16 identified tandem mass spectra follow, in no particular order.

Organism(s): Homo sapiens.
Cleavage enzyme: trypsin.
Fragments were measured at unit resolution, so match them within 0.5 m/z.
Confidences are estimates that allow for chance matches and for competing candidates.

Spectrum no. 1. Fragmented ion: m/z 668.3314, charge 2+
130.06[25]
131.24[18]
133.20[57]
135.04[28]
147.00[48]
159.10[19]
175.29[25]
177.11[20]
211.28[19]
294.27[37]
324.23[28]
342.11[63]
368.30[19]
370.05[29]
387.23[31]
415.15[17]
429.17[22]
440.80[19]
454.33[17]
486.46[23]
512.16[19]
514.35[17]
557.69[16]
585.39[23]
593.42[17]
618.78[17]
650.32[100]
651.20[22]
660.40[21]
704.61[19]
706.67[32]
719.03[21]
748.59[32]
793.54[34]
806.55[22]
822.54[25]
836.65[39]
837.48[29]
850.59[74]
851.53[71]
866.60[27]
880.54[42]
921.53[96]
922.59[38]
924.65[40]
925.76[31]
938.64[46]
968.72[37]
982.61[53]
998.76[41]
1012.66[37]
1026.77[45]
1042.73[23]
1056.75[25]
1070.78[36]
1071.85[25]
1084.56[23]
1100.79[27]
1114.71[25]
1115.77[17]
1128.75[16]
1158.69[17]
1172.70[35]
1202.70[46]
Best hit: C[+125.0477]WAGSLWLFK
How sure: 0.90
Neutral mass: 1334.648 Da
Fragment matches: 294.27 (y2), 593.42 (y4), 706.67 (y5), 793.54 (y6), 850.59 (y7), 921.53 (y8), 415.15 (b2), 130.06 (y1-NH3), 387.23 (a2), 159.10 (W immonium), 922.59 (y8 isotope)

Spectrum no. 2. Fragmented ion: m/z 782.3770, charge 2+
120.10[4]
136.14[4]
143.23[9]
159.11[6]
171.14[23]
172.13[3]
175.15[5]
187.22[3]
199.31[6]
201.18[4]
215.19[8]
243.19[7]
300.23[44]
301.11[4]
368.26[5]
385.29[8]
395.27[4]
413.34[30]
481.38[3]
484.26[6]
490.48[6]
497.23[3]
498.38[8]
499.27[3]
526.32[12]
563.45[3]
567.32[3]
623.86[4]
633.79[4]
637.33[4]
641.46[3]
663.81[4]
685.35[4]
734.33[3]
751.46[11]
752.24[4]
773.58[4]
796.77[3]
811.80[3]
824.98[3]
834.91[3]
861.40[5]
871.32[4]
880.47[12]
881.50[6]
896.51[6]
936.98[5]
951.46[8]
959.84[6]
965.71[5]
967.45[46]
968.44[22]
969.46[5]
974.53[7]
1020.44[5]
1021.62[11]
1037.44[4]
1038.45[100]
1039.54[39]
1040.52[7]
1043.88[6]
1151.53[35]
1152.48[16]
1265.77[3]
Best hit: GLELIASENFC[+125.0477]SR
How sure: 0.90
Neutral mass: 1562.739 Da
Fragment matches: 175.15 (y1), 637.33 (y4), 751.46 (y5), 880.47 (y6), 967.45 (y7), 484.26 (y7++), 1038.45 (y8), 1151.53 (y9), 171.14 (b2), 300.23 (b3), 413.34 (b4), 526.32 (b5), 734.33 (y5-NH3), 1020.44 (y8-H2O), 395.27 (b4-H2O), 143.23 (a2), 385.29 (a4), 498.38 (a5), 773.58 (parent-H2O++), 120.10 (F immonium), 881.50 (y6 isotope), 968.44 (y7 isotope), 1039.54 (y8 isotope), 1152.48 (y9 isotope)

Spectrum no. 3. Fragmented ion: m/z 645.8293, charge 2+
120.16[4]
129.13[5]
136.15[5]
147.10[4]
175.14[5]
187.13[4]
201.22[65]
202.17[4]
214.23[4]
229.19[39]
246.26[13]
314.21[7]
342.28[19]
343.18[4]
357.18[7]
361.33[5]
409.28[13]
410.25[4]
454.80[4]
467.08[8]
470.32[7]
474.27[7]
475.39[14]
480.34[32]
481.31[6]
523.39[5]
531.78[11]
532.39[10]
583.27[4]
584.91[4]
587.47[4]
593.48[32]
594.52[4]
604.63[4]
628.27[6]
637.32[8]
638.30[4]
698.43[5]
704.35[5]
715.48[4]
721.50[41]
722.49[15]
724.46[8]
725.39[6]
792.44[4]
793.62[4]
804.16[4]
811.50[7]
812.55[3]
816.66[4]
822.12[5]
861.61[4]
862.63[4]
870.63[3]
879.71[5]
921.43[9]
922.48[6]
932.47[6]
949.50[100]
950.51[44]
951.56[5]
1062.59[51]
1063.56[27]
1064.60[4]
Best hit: DIIC[+125.0477]QIAYAR
How sure: 0.90
Neutral mass: 1289.644 Da
Fragment matches: 175.14 (y1), 246.26 (y2), 409.28 (y3), 480.34 (y4), 593.48 (y5), 721.50 (y6), 361.33 (y6++), 949.50 (y7), 475.39 (y7++), 1062.59 (y8), 531.78 (y8++), 229.19 (b2), 342.28 (b3), 698.43 (b5), 811.50 (b6), 704.35 (y6-NH3), 932.47 (y7-NH3), 201.22 (a2), 314.21 (a3), 136.15 (Y immonium), 410.25 (y3 isotope), 481.31 (y4 isotope), 594.52 (y5 isotope), 722.49 (y6 isotope), 812.55 (b6 isotope), 950.51 (y7 isotope), 1063.56 (y8 isotope)

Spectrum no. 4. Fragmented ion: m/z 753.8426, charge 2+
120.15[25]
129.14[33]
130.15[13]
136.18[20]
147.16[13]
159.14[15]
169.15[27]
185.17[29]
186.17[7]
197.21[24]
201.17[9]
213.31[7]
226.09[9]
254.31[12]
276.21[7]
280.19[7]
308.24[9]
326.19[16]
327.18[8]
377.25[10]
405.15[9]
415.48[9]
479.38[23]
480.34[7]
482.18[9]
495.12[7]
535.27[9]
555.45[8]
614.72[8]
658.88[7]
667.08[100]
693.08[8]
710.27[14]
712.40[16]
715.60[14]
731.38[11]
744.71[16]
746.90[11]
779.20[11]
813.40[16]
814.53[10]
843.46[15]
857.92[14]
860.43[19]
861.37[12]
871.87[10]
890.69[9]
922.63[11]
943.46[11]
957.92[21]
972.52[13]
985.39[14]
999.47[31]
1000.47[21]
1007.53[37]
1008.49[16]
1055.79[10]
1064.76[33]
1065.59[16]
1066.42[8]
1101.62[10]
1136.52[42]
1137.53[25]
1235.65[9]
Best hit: SSPVEFEC[+125.0477]INEK
How sure: 0.90
Neutral mass: 1505.671 Da
Fragment matches: 276.21 (y2), 731.38 (y5), 860.43 (y6), 1007.53 (y7), 1136.52 (y8), 1235.65 (y9), 667.08 (y10++), 710.27 (y11++), 129.14 (y1-H2O), 843.46 (y6-NH3), 495.12 (y7-H2O++), 254.31 (b3-H2O), 482.18 (b5-H2O), 147.16 (y1 or a2), 744.71 (parent-H2O++), 120.15 (F immonium), 861.37 (y6 isotope), 1008.49 (y7 isotope), 1137.53 (y8 isotope)

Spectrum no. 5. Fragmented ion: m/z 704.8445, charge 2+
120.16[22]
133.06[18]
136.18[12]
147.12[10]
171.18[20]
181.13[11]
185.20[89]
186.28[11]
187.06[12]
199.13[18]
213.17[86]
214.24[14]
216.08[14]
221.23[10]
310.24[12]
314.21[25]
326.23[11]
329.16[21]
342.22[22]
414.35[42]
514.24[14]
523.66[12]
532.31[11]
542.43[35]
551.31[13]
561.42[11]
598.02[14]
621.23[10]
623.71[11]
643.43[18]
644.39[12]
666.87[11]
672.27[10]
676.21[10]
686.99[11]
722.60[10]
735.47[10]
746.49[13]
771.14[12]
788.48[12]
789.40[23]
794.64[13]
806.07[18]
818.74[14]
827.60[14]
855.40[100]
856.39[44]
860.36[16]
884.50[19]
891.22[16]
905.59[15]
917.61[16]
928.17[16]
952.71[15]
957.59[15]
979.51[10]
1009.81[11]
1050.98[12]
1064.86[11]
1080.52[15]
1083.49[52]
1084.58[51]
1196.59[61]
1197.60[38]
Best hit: LVIC[+125.0477]PDEGFYK
How sure: 0.90
Neutral mass: 1407.674 Da
Fragment matches: 147.12 (y1), 310.24 (y2), 514.24 (y4), 643.43 (y5), 855.40 (y7), 1083.49 (y8), 542.43 (y8++), 1196.59 (y9), 213.17 (b2), 326.23 (b3), 185.20 (a2), 120.16 (F immonium), 136.18 (Y immonium), 856.39 (y7 isotope), 1197.60 (y9 isotope)

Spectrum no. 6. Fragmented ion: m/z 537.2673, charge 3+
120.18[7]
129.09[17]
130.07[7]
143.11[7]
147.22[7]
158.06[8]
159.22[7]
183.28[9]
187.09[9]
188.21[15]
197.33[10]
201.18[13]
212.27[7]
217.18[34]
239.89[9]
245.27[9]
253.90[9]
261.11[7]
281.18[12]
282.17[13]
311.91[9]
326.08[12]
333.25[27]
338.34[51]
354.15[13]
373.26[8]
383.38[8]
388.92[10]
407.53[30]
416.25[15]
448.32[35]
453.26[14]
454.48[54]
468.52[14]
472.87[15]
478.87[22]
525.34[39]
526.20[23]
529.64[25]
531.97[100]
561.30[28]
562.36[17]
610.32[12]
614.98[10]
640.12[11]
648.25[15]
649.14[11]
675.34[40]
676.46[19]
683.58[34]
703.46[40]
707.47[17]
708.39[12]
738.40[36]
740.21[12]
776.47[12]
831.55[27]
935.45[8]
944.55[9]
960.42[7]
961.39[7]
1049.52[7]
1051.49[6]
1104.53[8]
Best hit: HRVIGSGC[+125.0477]NLDSAR
How sure: 0.90
Neutral mass: 1608.780 Da
Fragment matches: 333.25 (y3), 448.32 (y4), 561.30 (y5), 281.18 (y5++), 675.34 (y6), 338.34 (y6++), 960.42 (y8), 1104.53 (y10), 197.33 (b3++), 253.90 (b4++), 282.17 (b5++), 707.47 (b7), 354.15 (b7++), 935.45 (b8), 468.52 (b8++), 1049.52 (b9), 525.34 (b9++), 676.46 (y6 isotope)

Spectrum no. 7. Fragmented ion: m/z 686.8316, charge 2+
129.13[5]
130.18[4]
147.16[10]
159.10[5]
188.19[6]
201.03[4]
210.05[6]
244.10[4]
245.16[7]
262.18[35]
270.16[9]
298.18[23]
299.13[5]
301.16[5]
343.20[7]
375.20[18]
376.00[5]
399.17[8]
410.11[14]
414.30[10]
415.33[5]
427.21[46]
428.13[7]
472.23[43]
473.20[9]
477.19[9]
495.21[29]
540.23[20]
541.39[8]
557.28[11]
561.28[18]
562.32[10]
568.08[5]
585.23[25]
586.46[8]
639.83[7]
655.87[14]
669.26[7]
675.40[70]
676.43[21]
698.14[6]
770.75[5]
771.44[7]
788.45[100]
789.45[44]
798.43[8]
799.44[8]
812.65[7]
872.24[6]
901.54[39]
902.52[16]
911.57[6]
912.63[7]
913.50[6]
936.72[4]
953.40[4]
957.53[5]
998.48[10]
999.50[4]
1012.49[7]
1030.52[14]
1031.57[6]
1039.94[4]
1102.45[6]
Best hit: C[+125.0477]NEIINWLDK
How sure: 0.90
Neutral mass: 1371.649 Da
Fragment matches: 147.16 (y1), 262.18 (y2), 375.20 (y3), 561.28 (y4), 675.40 (y5), 788.45 (y6), 901.54 (y7), 1030.52 (y8), 343.20 (b2), 472.23 (b3), 585.23 (b4), 998.48 (b7), 129.13 (y1-H2O), 244.10 (y2-H2O), 245.16 (y2-NH3), 771.44 (y6-NH3), 1012.49 (y8-H2O), 201.03 (a1), 557.28 (a4), 159.10 (W immonium), 376.00 (y3 isotope), 473.20 (b3 isotope), 676.43 (y5 isotope), 789.45 (y6 isotope), 902.52 (y7 isotope), 999.50 (b7 isotope), 1031.57 (y8 isotope)

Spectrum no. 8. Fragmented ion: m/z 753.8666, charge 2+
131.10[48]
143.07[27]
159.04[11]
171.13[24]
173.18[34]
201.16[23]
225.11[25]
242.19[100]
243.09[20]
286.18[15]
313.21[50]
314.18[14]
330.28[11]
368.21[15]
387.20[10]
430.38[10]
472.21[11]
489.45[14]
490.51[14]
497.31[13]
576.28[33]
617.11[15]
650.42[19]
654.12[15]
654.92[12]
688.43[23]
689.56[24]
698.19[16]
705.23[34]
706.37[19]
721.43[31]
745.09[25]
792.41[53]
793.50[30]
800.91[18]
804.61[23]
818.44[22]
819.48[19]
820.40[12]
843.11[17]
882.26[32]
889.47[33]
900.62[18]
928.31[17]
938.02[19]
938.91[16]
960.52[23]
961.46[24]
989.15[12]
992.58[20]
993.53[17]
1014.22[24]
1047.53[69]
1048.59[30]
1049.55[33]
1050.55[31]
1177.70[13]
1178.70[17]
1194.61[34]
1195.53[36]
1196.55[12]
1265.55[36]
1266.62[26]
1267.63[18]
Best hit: LQAFSAAIESC[+125.0477]NK
How sure: 0.90
Neutral mass: 1505.719 Da
Fragment matches: 576.28 (y4), 705.23 (y5), 818.44 (y6), 889.47 (y7), 960.52 (y8), 1047.53 (y9), 1194.61 (y10), 1265.55 (y11), 242.19 (b2), 313.21 (b3), 472.21 (y3-NH3), 225.11 (b2-NH3), 745.09 (parent-H2O++), 706.37 (y5 isotope), 1048.59 (y9 isotope), 1266.62 (y11 isotope)

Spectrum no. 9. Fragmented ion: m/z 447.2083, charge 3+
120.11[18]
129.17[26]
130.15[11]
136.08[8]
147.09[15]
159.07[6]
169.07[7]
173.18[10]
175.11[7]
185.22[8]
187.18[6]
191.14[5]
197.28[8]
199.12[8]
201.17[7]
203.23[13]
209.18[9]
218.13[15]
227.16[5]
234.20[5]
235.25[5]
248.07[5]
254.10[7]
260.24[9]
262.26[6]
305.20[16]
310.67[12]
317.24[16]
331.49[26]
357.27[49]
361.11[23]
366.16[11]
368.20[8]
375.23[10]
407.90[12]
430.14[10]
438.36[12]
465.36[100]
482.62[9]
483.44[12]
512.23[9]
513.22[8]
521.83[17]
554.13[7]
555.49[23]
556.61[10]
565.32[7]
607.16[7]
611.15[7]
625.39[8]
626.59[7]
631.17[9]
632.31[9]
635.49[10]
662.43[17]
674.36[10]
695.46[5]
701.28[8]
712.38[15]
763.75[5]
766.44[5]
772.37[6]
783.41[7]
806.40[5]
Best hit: TEHAEFLHC[+125.0477]K
How sure: 0.90
Neutral mass: 1338.603 Da
Fragment matches: 147.09 (y1), 375.23 (y2), 512.23 (y3), 625.39 (y4), 772.37 (y5), 555.49 (y8++), 368.20 (b3), 483.44 (b8++), 129.17 (y1-H2O), 357.27 (y2-H2O), 120.11 (F immonium)

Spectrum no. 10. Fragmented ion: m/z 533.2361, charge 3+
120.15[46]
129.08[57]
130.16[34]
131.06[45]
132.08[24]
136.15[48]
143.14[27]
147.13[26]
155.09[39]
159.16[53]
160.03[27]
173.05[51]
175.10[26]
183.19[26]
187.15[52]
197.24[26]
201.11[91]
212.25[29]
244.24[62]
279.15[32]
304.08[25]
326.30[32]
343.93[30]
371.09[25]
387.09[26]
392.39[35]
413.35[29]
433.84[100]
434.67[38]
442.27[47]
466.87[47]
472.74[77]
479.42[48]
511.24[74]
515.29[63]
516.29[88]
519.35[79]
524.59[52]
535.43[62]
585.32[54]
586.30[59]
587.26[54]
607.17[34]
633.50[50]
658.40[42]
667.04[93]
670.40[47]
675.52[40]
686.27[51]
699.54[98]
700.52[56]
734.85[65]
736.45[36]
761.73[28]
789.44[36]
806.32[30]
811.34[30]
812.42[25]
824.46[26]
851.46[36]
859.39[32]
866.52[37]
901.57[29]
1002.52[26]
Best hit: EAC[+125.0477]DQHGPDLYPK
How sure: 0.90
Neutral mass: 1596.686 Da
Fragment matches: 147.13 (y1), 244.24 (y2), 789.44 (y7), 585.32 (y10++), 699.54 (y11++), 466.87 (y11+++), 734.85 (y12++), 201.11 (b2), 433.84 (b7++), 129.08 (y1-H2O), 183.19 (b2-H2O), 173.05 (a2), 136.15 (Y immonium)

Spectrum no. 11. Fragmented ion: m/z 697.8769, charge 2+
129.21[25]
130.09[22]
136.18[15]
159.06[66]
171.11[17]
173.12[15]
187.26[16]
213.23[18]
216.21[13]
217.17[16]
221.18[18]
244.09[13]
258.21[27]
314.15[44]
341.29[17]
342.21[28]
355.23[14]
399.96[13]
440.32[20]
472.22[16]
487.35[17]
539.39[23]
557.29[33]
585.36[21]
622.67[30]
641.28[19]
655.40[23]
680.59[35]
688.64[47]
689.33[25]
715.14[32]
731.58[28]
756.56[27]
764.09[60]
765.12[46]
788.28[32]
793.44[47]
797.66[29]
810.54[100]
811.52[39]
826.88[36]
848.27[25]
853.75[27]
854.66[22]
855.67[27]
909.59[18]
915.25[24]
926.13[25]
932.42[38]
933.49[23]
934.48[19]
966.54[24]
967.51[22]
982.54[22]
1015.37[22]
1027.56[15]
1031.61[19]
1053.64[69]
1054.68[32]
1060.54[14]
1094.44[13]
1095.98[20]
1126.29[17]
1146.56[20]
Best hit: LC[+125.0477]SGVLGTVVHGK
How sure: 0.90
Neutral mass: 1393.739 Da
Fragment matches: 341.29 (y3), 440.32 (y4), 539.39 (y5), 810.54 (y8), 909.59 (y9), 966.54 (y10), 1053.64 (y11), 342.21 (b2), 585.36 (b5), 129.21 (y1-H2O), 314.15 (a2), 557.29 (a5), 688.64 (parent-H2O++), 811.52 (y8 isotope)

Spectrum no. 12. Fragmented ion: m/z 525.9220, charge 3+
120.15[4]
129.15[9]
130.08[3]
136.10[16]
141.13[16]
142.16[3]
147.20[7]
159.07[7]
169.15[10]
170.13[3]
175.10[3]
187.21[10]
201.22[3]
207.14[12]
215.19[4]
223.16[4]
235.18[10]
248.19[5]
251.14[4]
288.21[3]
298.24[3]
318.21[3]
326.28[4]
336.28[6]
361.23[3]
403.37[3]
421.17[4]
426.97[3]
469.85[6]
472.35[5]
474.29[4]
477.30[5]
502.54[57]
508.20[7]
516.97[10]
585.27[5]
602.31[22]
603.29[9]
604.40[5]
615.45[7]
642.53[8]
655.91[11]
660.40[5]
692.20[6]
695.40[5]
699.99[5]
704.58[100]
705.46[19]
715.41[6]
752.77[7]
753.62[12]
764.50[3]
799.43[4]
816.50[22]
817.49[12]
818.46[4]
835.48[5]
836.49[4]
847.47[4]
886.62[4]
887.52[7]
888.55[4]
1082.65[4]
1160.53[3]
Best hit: APPC[+125.0477]EYKDWLTK
How sure: 0.90
Neutral mass: 1574.744 Da
Fragment matches: 147.20 (y1), 361.23 (y3), 1082.65 (y8), 704.58 (y10++), 752.77 (y11++), 502.54 (y11+++), 169.15 (b2), 715.41 (b11++), 129.15 (y1-H2O), 141.13 (a2), 655.91 (y9++ or b10-H2O++), 136.10 (Y immonium), 159.07 (W immonium)

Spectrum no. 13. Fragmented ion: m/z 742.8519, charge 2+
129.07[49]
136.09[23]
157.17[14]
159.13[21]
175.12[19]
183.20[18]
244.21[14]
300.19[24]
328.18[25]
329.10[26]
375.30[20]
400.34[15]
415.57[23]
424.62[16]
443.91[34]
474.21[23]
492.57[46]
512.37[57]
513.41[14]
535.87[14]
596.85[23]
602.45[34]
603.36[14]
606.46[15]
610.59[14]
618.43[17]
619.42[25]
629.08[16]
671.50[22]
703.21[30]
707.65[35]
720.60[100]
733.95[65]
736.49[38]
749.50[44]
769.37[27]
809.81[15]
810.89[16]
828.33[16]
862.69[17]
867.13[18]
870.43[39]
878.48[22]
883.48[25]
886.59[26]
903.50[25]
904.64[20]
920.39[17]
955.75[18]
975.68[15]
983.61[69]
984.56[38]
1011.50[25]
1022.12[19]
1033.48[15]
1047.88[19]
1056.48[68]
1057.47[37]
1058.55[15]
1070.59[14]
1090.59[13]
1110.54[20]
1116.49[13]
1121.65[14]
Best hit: C[+125.0477]VSSPHFQVAER
How sure: 0.90
Neutral mass: 1483.689 Da
Fragment matches: 175.12 (y1), 375.30 (y3), 602.45 (y5), 749.50 (y6), 886.59 (y7), 443.91 (y7++), 983.61 (y8), 492.57 (y8++), 1070.59 (y9), 535.87 (y9++), 629.08 (y11++), 328.18 (b2), 736.49 (b6), 883.48 (b7), 1011.50 (b8), 1110.54 (b9), 157.17 (y1-H2O), 300.19 (a2), 474.21 (y4 or a4), 733.95 (parent-H2O++), 603.36 (y5 isotope), 984.56 (y8 isotope)

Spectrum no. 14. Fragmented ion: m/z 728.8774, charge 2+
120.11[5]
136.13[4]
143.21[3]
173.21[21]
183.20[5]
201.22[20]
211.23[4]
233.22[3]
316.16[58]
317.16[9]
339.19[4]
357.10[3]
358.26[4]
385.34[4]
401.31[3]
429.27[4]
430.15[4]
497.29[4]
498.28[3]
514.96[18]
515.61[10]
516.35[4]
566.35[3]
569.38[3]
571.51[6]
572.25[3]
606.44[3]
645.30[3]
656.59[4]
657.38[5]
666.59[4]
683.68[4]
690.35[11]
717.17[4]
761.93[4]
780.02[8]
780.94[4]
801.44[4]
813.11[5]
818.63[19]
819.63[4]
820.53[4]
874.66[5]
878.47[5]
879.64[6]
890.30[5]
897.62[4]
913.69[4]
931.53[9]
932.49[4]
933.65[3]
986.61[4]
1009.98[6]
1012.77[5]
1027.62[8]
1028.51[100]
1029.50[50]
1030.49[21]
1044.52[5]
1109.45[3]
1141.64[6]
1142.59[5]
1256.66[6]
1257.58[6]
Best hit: SIDLPIQSSLC[+125.0477]R
How sure: 0.90
Neutral mass: 1455.740 Da
Fragment matches: 516.35 (y3), 690.35 (y5), 931.53 (y7), 1028.51 (y8), 514.96 (y8++), 1141.64 (y9), 571.51 (y9++), 1256.66 (y10), 201.22 (b2), 316.16 (b3), 429.27 (b4), 801.44 (y6-NH3), 183.20 (b2-H2O), 173.21 (a2), 401.31 (a4), 932.49 (y7 isotope), 1029.50 (y8 isotope), 1142.59 (y9 isotope)

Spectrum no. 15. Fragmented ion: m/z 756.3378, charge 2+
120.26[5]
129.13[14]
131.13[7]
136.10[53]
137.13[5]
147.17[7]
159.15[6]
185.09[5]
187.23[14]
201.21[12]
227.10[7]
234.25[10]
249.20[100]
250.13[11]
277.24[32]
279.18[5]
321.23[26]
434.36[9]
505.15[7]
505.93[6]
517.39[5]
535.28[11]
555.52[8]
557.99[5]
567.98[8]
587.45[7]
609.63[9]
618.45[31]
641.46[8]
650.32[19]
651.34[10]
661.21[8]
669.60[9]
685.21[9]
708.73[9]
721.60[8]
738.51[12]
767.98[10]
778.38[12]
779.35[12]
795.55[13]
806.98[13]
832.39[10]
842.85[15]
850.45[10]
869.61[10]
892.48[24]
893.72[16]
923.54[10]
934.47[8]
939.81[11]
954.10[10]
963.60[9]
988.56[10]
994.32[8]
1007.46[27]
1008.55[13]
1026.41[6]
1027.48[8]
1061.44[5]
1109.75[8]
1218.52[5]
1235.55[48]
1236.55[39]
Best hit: YIC[+125.0477]DNQDTISSK
How sure: 0.90
Neutral mass: 1510.661 Da
Fragment matches: 147.17 (y1), 234.25 (y2), 321.23 (y3), 434.36 (y4), 535.28 (y5), 650.32 (y6), 778.38 (y7), 892.48 (y8), 1007.46 (y9), 1235.55 (y10), 618.45 (y10++), 277.24 (b2), 505.15 (b3), 129.13 (y1-H2O), 517.39 (y5-H2O), 1218.52 (y10-NH3), 1061.44 (b8-NH3), 249.20 (a2), 651.34 (y6 isotope), 1008.55 (y9 isotope), 1236.55 (y10 isotope)

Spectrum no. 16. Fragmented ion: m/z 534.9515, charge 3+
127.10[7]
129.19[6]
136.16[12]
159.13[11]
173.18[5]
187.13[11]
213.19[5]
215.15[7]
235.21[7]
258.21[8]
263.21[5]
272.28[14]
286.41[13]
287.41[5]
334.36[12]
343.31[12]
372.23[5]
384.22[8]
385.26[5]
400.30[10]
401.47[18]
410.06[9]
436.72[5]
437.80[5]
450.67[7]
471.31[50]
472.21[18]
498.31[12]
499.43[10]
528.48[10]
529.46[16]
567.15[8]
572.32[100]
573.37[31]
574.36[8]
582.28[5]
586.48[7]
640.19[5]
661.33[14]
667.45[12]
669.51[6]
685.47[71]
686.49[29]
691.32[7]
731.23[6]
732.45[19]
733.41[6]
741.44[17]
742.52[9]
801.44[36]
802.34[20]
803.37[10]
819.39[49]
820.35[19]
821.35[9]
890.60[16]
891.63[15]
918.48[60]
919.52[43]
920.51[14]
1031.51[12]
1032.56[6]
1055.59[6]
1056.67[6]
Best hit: RC[+125.0477]LYASVLTAQPR
How sure: 0.90
Neutral mass: 1601.833 Da
Fragment matches: 272.28 (y2), 400.30 (y3), 471.31 (y4), 572.32 (y5), 685.47 (y6), 343.31 (y6++), 498.31 (b3), 661.33 (b4), 732.45 (b5), 819.39 (b6), 410.06 (b6++), 918.48 (b7), 1031.51 (b8), 667.45 (y6-H2O), 334.36 (y6-H2O++), 801.44 (b6-H2O), 401.47 (b6-H2O++), 129.19 (a1), 136.16 (Y immonium), 472.21 (y4 isotope), 573.37 (y5 isotope), 686.49 (y6 isotope), 733.41 (b5 isotope), 802.34 (b6-H2O isotope), 820.35 (b6 isotope), 919.52 (b7 isotope), 1032.56 (b8 isotope)